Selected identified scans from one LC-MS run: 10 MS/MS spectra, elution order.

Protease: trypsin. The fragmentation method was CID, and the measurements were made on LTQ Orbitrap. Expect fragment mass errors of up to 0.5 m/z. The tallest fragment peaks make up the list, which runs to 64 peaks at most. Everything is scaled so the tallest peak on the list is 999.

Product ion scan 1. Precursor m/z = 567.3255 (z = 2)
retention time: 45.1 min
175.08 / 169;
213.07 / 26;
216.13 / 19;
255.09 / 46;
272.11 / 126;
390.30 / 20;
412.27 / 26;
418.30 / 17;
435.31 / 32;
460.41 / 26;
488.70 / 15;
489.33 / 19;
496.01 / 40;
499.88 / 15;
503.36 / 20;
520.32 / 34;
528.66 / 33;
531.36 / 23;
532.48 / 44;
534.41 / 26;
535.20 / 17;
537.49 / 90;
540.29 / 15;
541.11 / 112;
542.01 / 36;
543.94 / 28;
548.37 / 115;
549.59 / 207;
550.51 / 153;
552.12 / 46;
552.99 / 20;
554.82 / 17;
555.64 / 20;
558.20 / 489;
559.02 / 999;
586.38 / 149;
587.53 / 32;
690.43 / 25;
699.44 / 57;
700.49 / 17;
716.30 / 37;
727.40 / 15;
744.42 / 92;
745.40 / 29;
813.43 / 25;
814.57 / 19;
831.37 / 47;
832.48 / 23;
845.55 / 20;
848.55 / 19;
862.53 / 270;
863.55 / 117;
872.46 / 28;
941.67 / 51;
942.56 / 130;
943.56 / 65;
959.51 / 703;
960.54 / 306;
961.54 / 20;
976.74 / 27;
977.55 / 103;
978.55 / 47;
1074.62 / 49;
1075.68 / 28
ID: RDYIPVSKR
Reliability: near certain
Peak annotations: 175.08 = y1, 255.09 = b2-NH3, 272.11 = b2, 390.30 = y3, 435.31 = b3, 520.32 = a4, 531.36 = b4-NH3, 548.37 = b4, 558.20 = p-H2O 2+, 586.38 = y5, 587.53 = y5 13C, 699.44 = y6, 700.49 = y6 13C, 727.40 = b6-NH3, 744.42 = b6, 745.40 = b6 13C, 813.43 = b7-H2O, 831.37 = b7, 832.48 = b7 13C, 845.55 = y7-NH3, 862.53 = y7, 863.55 = y7 13C, 942.56 = b8-NH3, 943.56 = b8-NH3 13C, 959.51 = b8, 960.54 = b8 13C, 977.55 = y8, 978.55 = y8 13C

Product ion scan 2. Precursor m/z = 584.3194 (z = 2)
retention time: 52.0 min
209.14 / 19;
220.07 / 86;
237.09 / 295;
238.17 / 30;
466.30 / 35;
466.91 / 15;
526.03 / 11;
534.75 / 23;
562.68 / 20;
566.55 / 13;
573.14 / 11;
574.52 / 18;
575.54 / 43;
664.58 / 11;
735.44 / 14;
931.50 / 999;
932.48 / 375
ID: VHPVTNTIMR
Reliability: very likely
Peak annotations: 209.14 = a2, 220.07 = b2-NH3, 237.09 = b2, 466.30 = y8 2+, 534.75 = y9 2+, 575.54 = p-H2O 2+, 931.50 = y8, 932.48 = y8 13C

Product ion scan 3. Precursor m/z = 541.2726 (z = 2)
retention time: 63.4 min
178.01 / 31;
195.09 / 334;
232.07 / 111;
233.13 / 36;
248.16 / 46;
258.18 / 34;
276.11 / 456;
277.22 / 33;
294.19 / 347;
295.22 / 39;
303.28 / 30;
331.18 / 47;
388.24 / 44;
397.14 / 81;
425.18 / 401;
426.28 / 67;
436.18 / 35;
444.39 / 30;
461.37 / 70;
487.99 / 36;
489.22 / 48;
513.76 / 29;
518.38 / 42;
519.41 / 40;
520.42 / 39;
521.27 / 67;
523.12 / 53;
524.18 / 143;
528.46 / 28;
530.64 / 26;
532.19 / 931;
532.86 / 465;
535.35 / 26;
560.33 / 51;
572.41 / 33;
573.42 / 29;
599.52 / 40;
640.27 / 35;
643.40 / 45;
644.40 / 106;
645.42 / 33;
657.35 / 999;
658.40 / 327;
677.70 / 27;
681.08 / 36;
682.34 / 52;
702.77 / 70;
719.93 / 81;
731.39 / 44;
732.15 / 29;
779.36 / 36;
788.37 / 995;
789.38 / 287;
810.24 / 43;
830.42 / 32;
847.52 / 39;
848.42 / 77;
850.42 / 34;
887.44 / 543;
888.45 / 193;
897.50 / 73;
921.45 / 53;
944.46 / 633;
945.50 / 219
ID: HGVMPAWAGR
Reliability: near certain
Peak annotations: 195.09 = b2, 232.07 = y2, 276.11 = b3-H2O, 294.19 = b3, 303.28 = y3, 397.14 = a4, 425.18 = b4, 426.28 = b4 13C, 489.22 = y4, 532.19 = p-H2O 2+, 560.33 = y5, 640.27 = y6-NH3, 657.35 = y6, 658.40 = y6 13C, 779.36 = b7, 788.37 = y7, 789.38 = y7 13C, 850.42 = b8, 887.44 = y8, 888.45 = y8 13C, 944.46 = y9, 945.50 = y9 13C

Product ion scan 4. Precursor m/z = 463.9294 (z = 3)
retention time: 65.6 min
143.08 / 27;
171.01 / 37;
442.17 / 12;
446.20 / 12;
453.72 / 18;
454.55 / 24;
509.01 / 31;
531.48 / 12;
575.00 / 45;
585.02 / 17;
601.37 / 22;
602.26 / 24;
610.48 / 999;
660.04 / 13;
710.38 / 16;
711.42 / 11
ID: AVASAVFGDPTKVK
Reliability: very likely
Peak annotations: 143.08 = a2, 171.01 = b2, 509.01 = b11 2+, 575.00 = y11 2+, 601.37 = y12-H2O 2+, 610.48 = y12 2+

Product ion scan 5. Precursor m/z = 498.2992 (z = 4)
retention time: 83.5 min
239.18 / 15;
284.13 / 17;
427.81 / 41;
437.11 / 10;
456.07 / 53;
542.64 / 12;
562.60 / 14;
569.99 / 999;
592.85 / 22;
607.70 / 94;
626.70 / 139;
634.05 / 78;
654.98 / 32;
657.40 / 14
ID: LGIPLREQEILAGVEKPK
Reliability: very likely
Peak annotations: 569.99 = y15 3+, 607.70 = y16 3+, 626.70 = y17 3+

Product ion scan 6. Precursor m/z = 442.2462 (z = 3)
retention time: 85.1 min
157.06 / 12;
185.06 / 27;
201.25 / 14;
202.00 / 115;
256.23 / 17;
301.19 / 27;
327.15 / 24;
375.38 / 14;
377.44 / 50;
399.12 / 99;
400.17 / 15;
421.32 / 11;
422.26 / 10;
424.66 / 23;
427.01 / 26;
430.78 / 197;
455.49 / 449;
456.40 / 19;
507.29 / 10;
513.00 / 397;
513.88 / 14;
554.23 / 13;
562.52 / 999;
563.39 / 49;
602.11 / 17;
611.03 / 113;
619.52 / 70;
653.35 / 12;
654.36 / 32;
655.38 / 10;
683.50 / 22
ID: SNVDGVAFLFKK
Reliability: near certain
Peak annotations: 185.06 = b2-NH3, 202.00 = b2, 301.19 = b3, 377.44 = y6 2+, 399.12 = b4-NH3, 400.17 = b4-NH3 13C, 427.01 = y7 2+, 455.49 = y8 2+, 513.00 = y9 2+, 562.52 = y10 2+, 619.52 = y11 2+

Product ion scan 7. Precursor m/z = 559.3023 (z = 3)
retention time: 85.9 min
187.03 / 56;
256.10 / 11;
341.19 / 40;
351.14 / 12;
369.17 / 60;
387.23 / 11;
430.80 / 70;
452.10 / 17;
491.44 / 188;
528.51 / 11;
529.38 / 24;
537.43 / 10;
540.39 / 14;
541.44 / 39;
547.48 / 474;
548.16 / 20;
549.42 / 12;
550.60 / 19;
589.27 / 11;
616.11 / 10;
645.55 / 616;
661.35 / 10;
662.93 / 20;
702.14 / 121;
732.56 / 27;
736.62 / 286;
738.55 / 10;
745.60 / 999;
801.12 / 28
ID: GESLPIFATVAEGKEK
Reliability: very likely
Peak annotations: 187.03 = b2, 369.17 = b4-H2O, 430.80 = y12 3+, 491.44 = y14-H2O 3+, 645.55 = y12 2+, 702.14 = y13 2+, 736.62 = y14-H2O 2+, 745.60 = y14 2+, 801.12 = y15-H2O 2+

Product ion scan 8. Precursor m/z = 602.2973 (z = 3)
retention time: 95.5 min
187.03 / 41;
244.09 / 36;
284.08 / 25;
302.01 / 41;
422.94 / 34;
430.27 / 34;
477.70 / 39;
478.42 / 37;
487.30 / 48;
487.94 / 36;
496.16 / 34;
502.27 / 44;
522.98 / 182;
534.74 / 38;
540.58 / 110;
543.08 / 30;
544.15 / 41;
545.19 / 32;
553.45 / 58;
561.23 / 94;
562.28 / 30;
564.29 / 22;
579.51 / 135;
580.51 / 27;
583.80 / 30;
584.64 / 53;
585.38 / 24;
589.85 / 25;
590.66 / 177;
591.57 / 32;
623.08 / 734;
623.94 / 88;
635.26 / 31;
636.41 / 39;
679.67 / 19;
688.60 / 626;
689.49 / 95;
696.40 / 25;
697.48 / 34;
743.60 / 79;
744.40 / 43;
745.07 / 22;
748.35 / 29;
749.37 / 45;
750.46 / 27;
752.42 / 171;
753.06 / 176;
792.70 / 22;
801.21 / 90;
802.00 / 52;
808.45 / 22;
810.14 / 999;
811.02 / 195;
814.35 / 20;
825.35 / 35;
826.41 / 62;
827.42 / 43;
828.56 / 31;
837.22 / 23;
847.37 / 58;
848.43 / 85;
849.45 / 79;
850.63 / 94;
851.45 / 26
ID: DADQMSIAEIEKELGR
Reliability: near certain
Peak annotations: 187.03 = b2, 430.27 = b4, 487.30 = y8 2+, 522.98 = y9 2+, 540.58 = y14 3+, 561.23 = b5, 562.28 = b5 13C, 579.51 = y10 2+, 623.08 = y11 2+, 688.60 = y12 2+, 752.42 = y13 2+, 801.21 = y14-H2O 2+ or y14-NH3 2+, 810.14 = y14 2+

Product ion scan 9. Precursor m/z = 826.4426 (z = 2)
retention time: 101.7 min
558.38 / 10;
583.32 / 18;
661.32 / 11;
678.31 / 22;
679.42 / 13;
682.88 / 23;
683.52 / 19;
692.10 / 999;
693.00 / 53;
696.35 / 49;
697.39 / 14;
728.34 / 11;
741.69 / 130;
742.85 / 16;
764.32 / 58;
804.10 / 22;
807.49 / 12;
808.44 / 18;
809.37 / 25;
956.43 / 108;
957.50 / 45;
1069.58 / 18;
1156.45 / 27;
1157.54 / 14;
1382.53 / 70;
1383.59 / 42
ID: AVVPESIMPSYAFLK
Reliability: very likely
Peak annotations: 678.31 = b7-H2O, 679.42 = b7-H2O 13C, 682.88 = y12-H2O 2+, 692.10 = y12 2+, 696.35 = b7, 697.39 = b7 13C, 728.34 = y6, 741.69 = y13 2+, 809.37 = b8-H2O, 956.43 = y8, 957.50 = y8 13C, 1382.53 = y12, 1383.59 = y12 13C

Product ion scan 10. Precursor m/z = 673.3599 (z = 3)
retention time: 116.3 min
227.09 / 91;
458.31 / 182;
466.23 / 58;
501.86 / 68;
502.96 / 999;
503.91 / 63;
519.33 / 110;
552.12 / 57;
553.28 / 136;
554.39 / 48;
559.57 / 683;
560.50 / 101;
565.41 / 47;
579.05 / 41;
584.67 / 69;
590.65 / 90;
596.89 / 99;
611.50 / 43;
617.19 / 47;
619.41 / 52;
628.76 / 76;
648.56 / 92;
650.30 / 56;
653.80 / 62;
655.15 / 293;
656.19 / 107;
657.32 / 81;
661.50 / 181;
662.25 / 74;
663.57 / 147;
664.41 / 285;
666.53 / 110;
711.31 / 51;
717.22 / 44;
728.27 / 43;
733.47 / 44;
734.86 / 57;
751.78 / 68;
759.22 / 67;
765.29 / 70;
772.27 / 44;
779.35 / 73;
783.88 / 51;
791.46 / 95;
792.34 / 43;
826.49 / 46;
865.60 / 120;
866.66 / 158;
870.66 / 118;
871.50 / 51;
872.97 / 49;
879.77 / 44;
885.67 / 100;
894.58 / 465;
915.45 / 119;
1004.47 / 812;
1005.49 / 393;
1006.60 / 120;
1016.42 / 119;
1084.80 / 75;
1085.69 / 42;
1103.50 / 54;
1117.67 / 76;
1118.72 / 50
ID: MVPFSILDLSPVAEGSTVR
Reliability: very likely
Peak annotations: 458.31 = y9 2+, 501.86 = y10 2+, 519.33 = y5, 648.56 = y6, 663.57 = y13-H2O 2+, 872.97 = b17 2+, 894.58 = y17 2+, 915.45 = y9, 1016.42 = b9, 1103.50 = b10